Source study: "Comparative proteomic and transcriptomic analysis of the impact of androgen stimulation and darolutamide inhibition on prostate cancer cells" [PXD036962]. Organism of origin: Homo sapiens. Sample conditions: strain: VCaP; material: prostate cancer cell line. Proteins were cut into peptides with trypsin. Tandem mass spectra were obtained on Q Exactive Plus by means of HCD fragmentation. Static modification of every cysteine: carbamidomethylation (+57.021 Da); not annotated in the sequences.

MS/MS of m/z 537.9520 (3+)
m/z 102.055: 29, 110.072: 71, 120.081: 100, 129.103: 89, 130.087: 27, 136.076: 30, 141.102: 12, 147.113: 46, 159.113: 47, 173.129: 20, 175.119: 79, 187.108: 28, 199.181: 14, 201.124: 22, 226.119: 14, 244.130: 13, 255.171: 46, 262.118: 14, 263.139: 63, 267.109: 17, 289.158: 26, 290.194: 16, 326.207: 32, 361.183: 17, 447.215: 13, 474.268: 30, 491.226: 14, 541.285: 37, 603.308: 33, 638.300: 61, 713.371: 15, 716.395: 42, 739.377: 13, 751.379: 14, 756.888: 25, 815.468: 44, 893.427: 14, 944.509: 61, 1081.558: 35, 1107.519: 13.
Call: VSTGSVHEVLELADR
Est. probability: 99%
Elemental formula: C68H114N20O25
Intensity explained: 48%
Bond coverage: 10 of 14
Protein match: Kelch-like protein 11 (KLHL11, Q9NVR0)
Residues: 168-182
Organism: Homo sapiens
Neutral mass: 1610.834 Da
Order not shown by the fragments: T3-V6, A13-D14
Assignments:
- y(1), 175.119
- imm(H), 110.072
- y(8), 944.509
- a(2), 159.113
- y(7), 815.468
- y(6), 716.395
- y(9)^2, 541.285
- y(9), 1081.558
- y(5), 603.308
- y(4), 474.268
- imm(E), 102.055
- b(2), 187.108
- y(14)^2, 756.888
- internal HE, 267.109
- y(3), 361.183
- y(13)^2, 713.371
- internal GSV-18, 226.119
- internal GSV, 244.130